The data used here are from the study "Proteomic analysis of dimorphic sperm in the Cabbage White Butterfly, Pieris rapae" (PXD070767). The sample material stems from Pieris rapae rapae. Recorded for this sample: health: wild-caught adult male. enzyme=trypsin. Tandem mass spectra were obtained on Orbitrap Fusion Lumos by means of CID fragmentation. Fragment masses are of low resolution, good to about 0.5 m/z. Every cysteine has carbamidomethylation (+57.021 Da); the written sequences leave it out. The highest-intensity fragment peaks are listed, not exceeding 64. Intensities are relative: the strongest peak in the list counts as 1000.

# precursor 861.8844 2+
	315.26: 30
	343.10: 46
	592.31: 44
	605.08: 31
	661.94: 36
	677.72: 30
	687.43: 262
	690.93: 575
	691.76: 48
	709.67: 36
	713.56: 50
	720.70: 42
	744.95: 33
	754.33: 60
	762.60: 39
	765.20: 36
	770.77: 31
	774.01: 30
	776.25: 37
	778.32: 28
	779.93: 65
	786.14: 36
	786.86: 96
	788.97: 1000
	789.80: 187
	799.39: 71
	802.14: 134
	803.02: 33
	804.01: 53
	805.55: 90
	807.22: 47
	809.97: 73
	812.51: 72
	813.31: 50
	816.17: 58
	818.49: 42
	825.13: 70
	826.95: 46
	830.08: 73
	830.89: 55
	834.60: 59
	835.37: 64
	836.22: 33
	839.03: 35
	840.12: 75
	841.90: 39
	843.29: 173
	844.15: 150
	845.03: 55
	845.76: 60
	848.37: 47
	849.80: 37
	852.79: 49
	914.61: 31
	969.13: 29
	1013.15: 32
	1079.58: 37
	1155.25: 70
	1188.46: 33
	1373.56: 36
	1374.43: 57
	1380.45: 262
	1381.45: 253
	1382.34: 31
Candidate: ATAVPQEDSCEFGSPK (0.30); or other (0.70)
Measured neutral mass: 1721.754 Da
Fragment ions:
  315.26 a4
  343.10 b4
  690.93 y12++
  807.22 y7-NH3
  1155.25 y10
  1188.46 b11
  1374.43 b13-H2O
  1380.45 y12
  1381.45 y12 isotope